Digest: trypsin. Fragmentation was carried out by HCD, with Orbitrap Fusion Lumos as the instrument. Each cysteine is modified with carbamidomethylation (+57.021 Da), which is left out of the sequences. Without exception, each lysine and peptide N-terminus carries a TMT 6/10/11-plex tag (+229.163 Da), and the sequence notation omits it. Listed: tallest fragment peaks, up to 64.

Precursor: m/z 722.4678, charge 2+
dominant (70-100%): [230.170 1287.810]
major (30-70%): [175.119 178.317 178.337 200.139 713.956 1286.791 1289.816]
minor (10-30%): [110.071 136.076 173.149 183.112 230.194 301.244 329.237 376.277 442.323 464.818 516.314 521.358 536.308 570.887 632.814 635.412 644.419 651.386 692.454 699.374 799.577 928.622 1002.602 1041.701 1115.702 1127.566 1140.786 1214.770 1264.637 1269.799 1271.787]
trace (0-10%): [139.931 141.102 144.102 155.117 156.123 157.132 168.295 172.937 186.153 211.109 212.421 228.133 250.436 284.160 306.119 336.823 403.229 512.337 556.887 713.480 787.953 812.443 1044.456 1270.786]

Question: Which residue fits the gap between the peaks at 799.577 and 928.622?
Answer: That is a gap of 129.045, so it matches glutamate (E) (residue mass 129.043).

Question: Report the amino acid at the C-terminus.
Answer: That is arginine (R).

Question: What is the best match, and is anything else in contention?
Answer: VLKEIVER
Probability: 95%

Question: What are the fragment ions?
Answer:
230.170  intact tag
175.119  y1
713.956  precursor-NH3²⁺
1115.702  y7
464.818  b4²⁺
521.358  b5²⁺
928.622  b4
635.412  b7²⁺
516.314  y4
1269.799  b7
570.887  b6²⁺
301.244  a1
1140.786  b6
329.237  b1
1002.602  y6
1041.701  b5
442.323  b2
799.577  b3
403.229  y3

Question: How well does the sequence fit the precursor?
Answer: Calculated m/z 722.4686 implies an error of -1.1 ppm.